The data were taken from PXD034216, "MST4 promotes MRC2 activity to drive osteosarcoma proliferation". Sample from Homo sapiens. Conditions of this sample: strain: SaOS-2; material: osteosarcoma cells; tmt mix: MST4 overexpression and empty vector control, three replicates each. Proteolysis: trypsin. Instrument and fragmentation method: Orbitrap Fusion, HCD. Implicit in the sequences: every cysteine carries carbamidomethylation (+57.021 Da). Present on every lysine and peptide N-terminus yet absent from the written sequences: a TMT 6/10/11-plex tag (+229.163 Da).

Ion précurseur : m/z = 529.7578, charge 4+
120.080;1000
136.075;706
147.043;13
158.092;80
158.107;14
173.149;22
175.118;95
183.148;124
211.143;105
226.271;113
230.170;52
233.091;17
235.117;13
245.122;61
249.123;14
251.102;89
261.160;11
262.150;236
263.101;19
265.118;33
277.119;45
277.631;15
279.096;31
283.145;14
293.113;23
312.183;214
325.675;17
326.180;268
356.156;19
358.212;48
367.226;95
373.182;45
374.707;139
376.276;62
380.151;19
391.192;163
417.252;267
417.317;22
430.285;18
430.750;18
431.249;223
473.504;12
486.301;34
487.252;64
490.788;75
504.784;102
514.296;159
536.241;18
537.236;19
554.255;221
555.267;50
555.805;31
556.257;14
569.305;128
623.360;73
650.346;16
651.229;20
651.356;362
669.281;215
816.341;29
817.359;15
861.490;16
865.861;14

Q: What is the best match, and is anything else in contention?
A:
1. HFHPLFEYFDYESR: 99%

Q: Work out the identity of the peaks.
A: 120.080 is imm F; 136.075 is imm Y; 158.092 is y(1)-NH3; 175.118 is y(1); 183.148 is internal PL-CO; 211.143 is internal PL; 230.170 is intact tag; 235.117 is internal HP; 245.122 is y(2)-NH3; 249.123 is internal FE-CO; 251.102 is internal DY-CO; 261.160 is internal LF; 262.150 is y(2); 263.101 is internal FD; 265.118 is internal EY-CO; 277.119 is internal FE; 277.631 is y(4) 2+; 279.096 is internal DY; 293.113 is internal EY; 326.180 is b(3) 2+; 358.212 is internal PLF; 367.226 is b(1); 373.182 is y(3)-H2O; 374.707 is b(4) 2+; 391.192 is y(3); 431.249 is b(5) 2+; 486.301 is a(2); 487.252 is internal PLFE; 504.784 is b(6) 2+; 514.296 is b(2); 536.241 is y(4)-H2O; 554.255 is y(4); 569.305 is b(7) 2+; 623.360 is a(3); 651.356 is b(3); 669.281 is y(5); 861.490 is b(5)

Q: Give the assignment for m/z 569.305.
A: m/z 569.305 is assigned as b(7) 2+, that is, the first 7 residues (HFHPLFE), charge 2+.

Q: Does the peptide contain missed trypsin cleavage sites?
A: Zero.